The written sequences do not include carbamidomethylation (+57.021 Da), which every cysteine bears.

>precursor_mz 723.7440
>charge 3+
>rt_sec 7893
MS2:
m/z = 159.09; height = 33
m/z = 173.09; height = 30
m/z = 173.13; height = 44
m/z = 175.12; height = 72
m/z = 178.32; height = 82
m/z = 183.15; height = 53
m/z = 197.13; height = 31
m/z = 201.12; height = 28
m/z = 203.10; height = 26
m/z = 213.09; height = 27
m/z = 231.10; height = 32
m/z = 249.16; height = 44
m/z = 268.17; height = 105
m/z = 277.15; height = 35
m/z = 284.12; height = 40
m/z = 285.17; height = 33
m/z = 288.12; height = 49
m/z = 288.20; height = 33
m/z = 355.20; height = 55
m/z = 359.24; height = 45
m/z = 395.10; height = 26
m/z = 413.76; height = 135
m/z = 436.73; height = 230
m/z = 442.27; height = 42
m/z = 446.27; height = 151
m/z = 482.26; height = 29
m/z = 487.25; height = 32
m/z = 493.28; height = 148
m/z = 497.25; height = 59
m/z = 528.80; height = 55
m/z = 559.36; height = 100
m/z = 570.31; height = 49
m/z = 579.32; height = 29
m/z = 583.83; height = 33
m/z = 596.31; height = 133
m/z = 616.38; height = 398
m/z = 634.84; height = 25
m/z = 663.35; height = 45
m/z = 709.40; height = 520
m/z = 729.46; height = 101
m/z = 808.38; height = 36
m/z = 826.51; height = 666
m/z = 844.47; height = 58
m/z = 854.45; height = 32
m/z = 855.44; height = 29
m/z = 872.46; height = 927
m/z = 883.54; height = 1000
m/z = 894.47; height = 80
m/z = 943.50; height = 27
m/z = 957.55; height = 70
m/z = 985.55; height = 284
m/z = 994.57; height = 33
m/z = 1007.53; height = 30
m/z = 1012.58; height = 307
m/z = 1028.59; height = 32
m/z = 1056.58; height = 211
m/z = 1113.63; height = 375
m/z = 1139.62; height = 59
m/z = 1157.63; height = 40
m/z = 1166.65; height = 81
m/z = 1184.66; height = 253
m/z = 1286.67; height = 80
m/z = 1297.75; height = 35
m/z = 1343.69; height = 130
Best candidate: QRPDVLYIATEGPLGLSALR (confidence 0.75); or QRPDVIYIATEGPLGLSALR (confidence 0.10)
Neutral mass: 2168.210 Da
Fragment assignments, taking the likeliest candidate:
  175.12 y1
  288.20 y2
  359.24 y3
  446.27 y4
  559.36 y5
  616.38 y6
  729.46 y7
  826.51 y8
  413.76 y8^2
  883.54 y9
  442.27 y9^2
  1012.58 y10
  1113.63 y11
  1184.66 y12
  1297.75 y13
  285.17 b2
  497.25 b4
  596.31 b5
  709.40 b6
  355.20 b6^2
  872.46 b7
  436.73 b7^2
  985.55 b8
  493.28 b8^2
  1056.58 b9
  528.80 b9^2
  1157.63 b10
  579.32 b10^2
  1286.67 b11
  1343.69 b12
  994.57 y10-H2O
  1166.65 y12-H2O
  583.83 y12-H2O^2
  854.45 b7-H2O
  855.44 b7-NH3
  1139.62 b10-H2O
  570.31 b10-H2O^2
  634.84 b11-H2O^2
  663.35 b12-H2O^2
  844.47 a7
  957.55 a8
  1028.59 a9
  173.09 AT internal
  173.13 LS-CO internal
  201.12 LS internal
  203.10 TE-CO internal
  213.09 PD internal
  231.10 TE internal
  249.16 LY-CO internal
  268.17 GPL internal
  277.15 LY internal
  284.12 EGP internal
  288.12 TEG internal

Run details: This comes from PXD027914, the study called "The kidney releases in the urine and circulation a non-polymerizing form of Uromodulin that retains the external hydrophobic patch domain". Sample conditions: organism: Homo sapiens; method: Orbitrap Fusion Lumos, trypsin digest, EThcD. Protein digestion was performed with trypsin. MS2 fragmentation method: HCD.